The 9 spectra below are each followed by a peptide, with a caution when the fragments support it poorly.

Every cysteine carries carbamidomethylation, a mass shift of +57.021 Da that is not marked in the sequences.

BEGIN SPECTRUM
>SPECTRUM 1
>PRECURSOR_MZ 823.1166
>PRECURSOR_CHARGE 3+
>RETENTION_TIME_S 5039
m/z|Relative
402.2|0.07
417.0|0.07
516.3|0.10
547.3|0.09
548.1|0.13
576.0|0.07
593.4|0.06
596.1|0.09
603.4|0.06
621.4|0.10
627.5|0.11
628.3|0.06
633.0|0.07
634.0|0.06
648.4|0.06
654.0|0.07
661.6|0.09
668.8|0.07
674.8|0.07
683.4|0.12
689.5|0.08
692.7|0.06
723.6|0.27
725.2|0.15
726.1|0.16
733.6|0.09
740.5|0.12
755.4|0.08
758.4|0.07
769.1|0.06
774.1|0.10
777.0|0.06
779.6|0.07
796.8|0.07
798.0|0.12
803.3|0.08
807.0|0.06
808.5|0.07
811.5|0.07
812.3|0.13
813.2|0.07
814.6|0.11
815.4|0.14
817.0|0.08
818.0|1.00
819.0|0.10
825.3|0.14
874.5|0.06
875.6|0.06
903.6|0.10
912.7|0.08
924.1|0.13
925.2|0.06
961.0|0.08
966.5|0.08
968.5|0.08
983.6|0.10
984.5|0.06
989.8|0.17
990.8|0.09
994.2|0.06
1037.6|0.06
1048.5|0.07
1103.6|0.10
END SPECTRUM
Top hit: SQVPALELANQLAAWGLWSSVVK - 90%
Monoisotopic mass: 2466.3271 Da
Ion assignments: y7 (818.0); y15^2 (815.4); b6 (596.1); b7 (725.2); b15^2 (796.8); b16^2 (825.3); y7 M+1 (819.0)

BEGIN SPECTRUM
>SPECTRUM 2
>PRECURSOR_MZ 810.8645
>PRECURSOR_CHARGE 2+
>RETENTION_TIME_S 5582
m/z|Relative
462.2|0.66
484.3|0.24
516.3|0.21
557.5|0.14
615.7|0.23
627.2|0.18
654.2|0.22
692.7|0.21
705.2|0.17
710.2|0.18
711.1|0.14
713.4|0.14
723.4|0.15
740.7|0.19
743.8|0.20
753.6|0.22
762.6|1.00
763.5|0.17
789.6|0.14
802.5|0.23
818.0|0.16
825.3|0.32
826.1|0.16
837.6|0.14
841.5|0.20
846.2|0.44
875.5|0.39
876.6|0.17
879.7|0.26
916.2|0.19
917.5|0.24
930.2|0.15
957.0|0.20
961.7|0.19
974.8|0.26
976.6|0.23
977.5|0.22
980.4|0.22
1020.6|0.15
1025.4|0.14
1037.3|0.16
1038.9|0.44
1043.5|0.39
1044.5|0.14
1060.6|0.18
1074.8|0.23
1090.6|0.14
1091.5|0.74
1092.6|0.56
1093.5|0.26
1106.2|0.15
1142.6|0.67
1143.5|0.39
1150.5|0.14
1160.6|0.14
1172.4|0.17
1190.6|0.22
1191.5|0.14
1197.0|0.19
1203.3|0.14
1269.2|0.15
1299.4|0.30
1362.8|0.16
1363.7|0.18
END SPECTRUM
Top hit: EEDGVDTIEEDLTR - 90%
Monoisotopic mass: 1619.7162 Da
Ion assignments: y6 (762.6); y7 (875.5); y8 (976.6); y9 (1091.5); y10 (1190.6); y12 (1362.8); b6-H2O (627.2); y6 M+1 (763.5); y7 M+1 (876.6); y9 M+1 (1092.6); y10 M+1 (1191.5)

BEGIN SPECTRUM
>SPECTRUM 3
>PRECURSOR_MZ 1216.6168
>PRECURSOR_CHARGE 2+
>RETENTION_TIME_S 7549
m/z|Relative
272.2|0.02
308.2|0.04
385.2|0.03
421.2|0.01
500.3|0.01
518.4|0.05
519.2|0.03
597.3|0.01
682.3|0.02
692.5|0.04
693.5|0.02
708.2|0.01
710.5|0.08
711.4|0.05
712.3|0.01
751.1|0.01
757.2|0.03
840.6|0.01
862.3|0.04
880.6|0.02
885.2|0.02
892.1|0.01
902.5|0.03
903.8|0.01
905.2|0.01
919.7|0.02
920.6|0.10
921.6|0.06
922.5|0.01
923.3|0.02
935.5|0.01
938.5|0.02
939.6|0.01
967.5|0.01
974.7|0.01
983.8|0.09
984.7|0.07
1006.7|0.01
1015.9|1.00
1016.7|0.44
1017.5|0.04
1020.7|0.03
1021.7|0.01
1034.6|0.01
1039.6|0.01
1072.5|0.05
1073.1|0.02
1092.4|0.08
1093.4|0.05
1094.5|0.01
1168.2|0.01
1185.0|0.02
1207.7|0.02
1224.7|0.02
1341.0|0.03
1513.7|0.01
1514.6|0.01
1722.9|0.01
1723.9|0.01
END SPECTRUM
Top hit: TSTLPPLPLPPLLPGDDDM[+15.9949]DSPK - 90%
Monoisotopic mass: 2431.2192 Da
Ion assignments: y10 (1092.4); y14^2 (757.2); y16^2 (862.3); y19^2 (1015.9); b7 (710.5); b9 (920.6); b13 (1341.0); b4-H2O (385.2); b7-H2O (692.5); b9-H2O (902.5); b7 M+1 (711.4); b9 M+1 (921.6); y10 M+1 (1093.4)

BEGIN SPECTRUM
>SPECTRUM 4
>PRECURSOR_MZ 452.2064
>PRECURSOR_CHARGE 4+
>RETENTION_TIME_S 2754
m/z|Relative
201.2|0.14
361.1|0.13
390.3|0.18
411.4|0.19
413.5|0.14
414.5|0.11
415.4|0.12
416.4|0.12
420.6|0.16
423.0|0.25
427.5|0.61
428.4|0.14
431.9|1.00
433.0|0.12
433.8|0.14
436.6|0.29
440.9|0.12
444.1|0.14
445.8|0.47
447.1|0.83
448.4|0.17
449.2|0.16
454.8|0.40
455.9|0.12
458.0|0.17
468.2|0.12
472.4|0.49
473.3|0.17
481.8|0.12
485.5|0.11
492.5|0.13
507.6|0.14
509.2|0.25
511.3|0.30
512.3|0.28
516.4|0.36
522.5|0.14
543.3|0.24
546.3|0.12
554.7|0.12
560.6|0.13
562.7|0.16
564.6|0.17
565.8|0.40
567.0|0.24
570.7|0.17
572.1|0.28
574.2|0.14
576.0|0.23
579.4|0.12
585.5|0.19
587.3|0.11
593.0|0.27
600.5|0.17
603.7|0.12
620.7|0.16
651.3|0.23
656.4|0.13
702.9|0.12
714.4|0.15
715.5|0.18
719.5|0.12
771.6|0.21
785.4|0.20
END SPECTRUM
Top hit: EHLEM[+15.9949]ELEKAEM[+15.9949]ER - 90%
Monoisotopic mass: 1804.7972 Da
Ion assignments: y5 (651.3); y7^2 (454.8); y8^2 (511.3); y9^2 (576.0); b4 (509.2); b5 (656.4); b6 (785.4)

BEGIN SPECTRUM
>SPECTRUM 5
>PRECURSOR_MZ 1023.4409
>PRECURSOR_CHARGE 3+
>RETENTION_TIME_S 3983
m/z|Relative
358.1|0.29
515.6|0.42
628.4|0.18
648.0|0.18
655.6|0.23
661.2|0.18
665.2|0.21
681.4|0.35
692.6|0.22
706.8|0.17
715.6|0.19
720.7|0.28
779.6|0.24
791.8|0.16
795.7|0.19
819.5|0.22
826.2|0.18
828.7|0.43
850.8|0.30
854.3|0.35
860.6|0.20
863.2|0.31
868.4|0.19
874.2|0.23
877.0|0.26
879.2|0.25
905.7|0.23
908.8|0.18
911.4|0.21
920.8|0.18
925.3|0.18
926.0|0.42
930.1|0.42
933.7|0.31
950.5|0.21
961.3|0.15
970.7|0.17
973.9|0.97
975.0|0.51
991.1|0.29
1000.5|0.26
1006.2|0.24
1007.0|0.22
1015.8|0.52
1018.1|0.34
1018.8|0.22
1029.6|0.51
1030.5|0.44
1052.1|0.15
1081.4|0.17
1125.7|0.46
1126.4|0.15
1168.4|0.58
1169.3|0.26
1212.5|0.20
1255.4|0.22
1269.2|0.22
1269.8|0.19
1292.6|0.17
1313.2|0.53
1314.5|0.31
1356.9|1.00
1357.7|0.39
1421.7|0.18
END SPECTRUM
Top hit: NNESSDSSSSSEDEWVEAVPSQTPDKEK - 60%
Ion assignments: y9 (1029.6); y19^2 (1081.4); y21^2 (1168.4); y23^2 (1269.2); b3 (358.1)

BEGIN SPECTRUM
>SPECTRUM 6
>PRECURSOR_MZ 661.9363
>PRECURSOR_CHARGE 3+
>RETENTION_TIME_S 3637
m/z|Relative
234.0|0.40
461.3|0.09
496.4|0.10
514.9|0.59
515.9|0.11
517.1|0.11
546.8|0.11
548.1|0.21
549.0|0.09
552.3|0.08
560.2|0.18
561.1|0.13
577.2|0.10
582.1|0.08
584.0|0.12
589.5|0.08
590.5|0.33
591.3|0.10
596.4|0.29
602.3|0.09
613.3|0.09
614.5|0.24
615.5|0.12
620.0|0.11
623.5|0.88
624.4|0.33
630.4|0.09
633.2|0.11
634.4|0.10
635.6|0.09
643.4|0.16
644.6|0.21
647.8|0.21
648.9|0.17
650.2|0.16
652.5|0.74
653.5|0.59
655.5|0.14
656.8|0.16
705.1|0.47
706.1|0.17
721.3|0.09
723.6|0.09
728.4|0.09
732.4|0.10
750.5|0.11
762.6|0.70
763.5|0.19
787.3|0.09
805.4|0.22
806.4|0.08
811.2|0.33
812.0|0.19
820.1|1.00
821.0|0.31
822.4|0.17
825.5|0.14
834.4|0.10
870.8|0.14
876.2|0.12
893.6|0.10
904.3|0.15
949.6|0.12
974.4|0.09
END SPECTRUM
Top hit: [-17.0265]-QSFDDNDSEELEDKDSK - 99%
Monoisotopic mass: 1982.7865 Da
Ion assignments: y2 (234.0); y6 (721.3); y7 (834.4); y9^2 (546.8); y10^2 (590.5); y11^2 (647.8); y12^2 (705.1); y13^2 (762.6); y14^2 (820.1); y15^2 (893.6); b4 (461.3); b7 (805.4); b15^2 (876.2); b7-H2O (787.3); b11-H2O^2 (623.5); b7 M+1 (806.4)

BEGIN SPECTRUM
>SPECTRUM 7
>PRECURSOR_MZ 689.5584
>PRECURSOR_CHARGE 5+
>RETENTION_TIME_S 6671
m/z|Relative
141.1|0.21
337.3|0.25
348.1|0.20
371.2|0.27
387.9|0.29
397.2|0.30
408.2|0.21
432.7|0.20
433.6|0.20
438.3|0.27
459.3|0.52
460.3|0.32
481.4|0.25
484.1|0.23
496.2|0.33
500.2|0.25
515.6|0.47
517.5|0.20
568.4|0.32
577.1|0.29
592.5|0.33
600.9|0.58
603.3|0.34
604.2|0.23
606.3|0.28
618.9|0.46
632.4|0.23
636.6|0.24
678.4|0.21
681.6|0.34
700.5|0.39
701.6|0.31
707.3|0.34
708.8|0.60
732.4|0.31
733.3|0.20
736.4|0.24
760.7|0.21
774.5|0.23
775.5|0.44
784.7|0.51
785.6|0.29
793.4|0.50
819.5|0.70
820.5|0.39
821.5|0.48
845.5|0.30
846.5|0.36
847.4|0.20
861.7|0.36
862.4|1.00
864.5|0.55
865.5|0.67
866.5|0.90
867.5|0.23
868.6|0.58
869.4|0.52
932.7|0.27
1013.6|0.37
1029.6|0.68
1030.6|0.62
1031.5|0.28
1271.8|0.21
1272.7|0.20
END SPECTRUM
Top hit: MPEAAPPVAPAPAAPTPAAPAPAPSWPLSSSVPSQK - 90%
Monoisotopic mass: 3442.7595 Da
Ion assignments: y4 (459.3); y7 (732.4); y8 (819.5); y10 (1029.6); y10^2 (515.6); y13^2 (700.5); y15^2 (784.7); y17^2 (868.6); b5 (500.2); b8 (793.4); b9 (864.5); b9^2 (432.7); b10^2 (481.4); b14 (1271.8); b14^2 (636.6); y8 M+1 (820.5); b14 M+1 (1272.7)

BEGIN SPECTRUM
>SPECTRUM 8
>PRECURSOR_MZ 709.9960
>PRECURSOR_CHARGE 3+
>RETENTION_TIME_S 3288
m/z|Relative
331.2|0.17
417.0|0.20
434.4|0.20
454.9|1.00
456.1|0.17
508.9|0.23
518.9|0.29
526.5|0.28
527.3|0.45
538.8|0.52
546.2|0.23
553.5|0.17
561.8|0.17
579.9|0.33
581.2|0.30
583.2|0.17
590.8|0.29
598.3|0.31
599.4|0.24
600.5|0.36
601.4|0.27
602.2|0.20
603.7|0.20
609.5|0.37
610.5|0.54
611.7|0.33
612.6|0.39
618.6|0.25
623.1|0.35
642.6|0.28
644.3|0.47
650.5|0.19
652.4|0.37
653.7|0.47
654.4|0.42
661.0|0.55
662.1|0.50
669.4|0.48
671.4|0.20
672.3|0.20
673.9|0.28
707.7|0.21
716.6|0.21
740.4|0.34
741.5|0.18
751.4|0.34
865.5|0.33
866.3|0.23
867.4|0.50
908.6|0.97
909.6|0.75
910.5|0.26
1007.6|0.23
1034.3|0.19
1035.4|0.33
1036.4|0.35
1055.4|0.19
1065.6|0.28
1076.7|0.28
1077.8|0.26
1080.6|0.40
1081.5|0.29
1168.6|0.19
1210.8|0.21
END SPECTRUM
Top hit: QRS[+79.9663]PS[+79.9663]PAPAPAPAAAAGPPTR - 90%
Monoisotopic mass: 2126.9664 Da
Ion assignments: y5 (527.3); y6 (598.3); y7 (669.4); y8 (740.4); y10 (908.6); y10^2 (454.9); y12 (1076.7); y12^2 (538.8); y14^2 (623.1); b10-H3PO4^2 (526.5); b11-H3PO4^2 (561.8); b12-H3PO4^2 or b11^2 (610.5); y8 M+1 (741.5)

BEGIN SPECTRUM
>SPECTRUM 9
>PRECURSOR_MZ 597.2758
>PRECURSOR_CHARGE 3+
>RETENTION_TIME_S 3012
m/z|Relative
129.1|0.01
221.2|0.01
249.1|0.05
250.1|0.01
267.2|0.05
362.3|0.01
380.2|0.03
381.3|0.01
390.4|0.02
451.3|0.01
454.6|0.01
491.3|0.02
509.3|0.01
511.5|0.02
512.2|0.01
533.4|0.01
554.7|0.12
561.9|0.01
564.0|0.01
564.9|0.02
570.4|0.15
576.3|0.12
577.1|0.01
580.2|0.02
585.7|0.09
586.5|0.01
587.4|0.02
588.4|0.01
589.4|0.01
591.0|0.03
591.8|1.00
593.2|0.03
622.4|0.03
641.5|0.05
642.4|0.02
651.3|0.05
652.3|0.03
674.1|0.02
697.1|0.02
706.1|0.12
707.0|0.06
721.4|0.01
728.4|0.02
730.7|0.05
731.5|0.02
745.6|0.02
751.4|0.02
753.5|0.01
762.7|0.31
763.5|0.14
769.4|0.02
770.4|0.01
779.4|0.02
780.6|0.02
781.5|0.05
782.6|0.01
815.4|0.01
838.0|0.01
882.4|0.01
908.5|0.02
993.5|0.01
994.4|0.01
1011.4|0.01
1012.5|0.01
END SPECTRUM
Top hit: EHLEMELEKAEM[+15.9949]ER - 99%
Monoisotopic mass: 1788.8022 Da
Ion assignments: y4 (580.2); y5 (651.3); y6 (779.4); y6^2 (390.4); y8^2 (511.5); y10^2 (641.5); y11^2 (706.1); y12^2 (762.7); y13^3 (554.7); b2 (267.2); b3 (380.2); b6 (769.4); b9^2 (570.4); b2-H2O (249.1); b5-H2O (622.4); b6-H2O (751.4); parent-H2O^3 (591.8); y5 M+1 (652.3)

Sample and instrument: Sample: Homo sapiens. Conditions of this sample: strain: HEK293 Flp-In T-REx; material: centrosome-nucleus complexes; extract: streptavidin pull-down (BioID). Cleavage enzyme: trypsin. Instrument = Orbitrap Fusion; fragmentation = CID. The fragment scans are low resolution (about ±0.5 m/z).